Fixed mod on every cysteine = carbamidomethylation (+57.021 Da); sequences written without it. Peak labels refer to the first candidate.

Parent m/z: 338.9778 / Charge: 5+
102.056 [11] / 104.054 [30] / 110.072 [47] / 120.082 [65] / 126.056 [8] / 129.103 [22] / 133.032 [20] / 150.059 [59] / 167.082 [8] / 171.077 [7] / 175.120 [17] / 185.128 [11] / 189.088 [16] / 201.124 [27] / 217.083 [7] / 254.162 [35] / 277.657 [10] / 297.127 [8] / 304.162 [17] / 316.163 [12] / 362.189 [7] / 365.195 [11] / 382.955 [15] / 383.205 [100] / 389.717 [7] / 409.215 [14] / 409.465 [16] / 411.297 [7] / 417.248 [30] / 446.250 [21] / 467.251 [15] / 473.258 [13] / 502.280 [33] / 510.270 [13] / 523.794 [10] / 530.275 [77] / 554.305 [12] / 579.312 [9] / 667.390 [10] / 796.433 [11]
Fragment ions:
102.056 → E immonium
110.072 → H immonium
175.120 → y1
277.657 → y4++
304.162 → y2
389.717 → y6-H2O++
417.248 → y3
467.251 → y7++
473.258 → y11+++
523.794 → y8++
554.305 → y4
579.312 → y9-NH3++
667.390 → y5
796.433 → y6
Peptide: GSEDKQLHELHLER 0.99
Modifications: none | Matched intensity: 25%

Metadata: organism=Homo sapiens. The sample: extract: whole proteome; method: triplex SILAC (light/medium/heavy), basic reversed-phase fractionation, Q Exactive; silac mix: light DMSO, medium lenalidomide 1 uM, heavy lenalidomide 10 uM; fraction: 14. Digestion protease: trypsin. Fragmentation mode: HCD.